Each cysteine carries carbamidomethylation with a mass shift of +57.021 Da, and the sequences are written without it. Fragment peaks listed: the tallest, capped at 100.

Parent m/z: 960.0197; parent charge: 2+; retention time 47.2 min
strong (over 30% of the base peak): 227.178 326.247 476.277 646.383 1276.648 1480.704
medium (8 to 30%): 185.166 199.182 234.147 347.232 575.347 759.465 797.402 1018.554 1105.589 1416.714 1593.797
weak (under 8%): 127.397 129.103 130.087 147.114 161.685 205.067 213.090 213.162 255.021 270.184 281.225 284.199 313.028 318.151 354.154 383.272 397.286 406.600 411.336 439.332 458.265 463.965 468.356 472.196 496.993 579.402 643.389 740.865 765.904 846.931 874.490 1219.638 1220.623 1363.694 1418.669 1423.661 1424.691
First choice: ILVIGM[+15.9949]GNSGSDIAVELSK
Estimated probability: 99%
Next best: -
Modified residues: oxidation on M6; Formula: C82H143N21O29S; Calculated monoisotopic mass: 1918.0081 Da; Precursor mass error: +8.7 ppm; Share of listed intensity explained: 89%; Backbone bonds with an ion: 15 of 18; Source protein: Flavin-containing monooxygenase 2 (FMO2, Q99518); Position in protein: 187-205; Measured neutral mass: 1918.025 Da
Assignments: 227.18 -> b(2), 326.25 -> b(3), 476.28 -> y(4), 1480.70 -> y(15), 1276.65 -> y(13), 646.38 -> y(6), 1018.55 -> y(10), 199.18 -> a(2), 1105.59 -> y(11), 797.40 -> y(16)^2, 234.15 -> y(2), 575.35 -> y(5), 347.23 -> y(3), 1416.71 -> y(15)-64, 185.17 -> int. LV-28, 1593.80 -> y(16), 759.47 -> y(7), 846.93 -> y(17)^2, 1219.64 -> y(12), 643.39 -> b(6), 458.27 -> y(4)-18, 874.49 -> y(8), 411.34 -> a(4), 740.87 -> y(15)^2, 205.07 -> int. GM[+15.9949], 284.20 -> int. IAV, 318.15 -> int. IGM[+15.9949], 270.18 -> int. VIG, 129.10 -> y(1)-18, 439.33 -> b(4), 213.16 -> int. LV, 147.11 -> y(1), 130.09 -> y(1)-17

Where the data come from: This one is from Homo sapiens. Peptides were produced with trypsin as the protease. The method of fragmentation was HCD.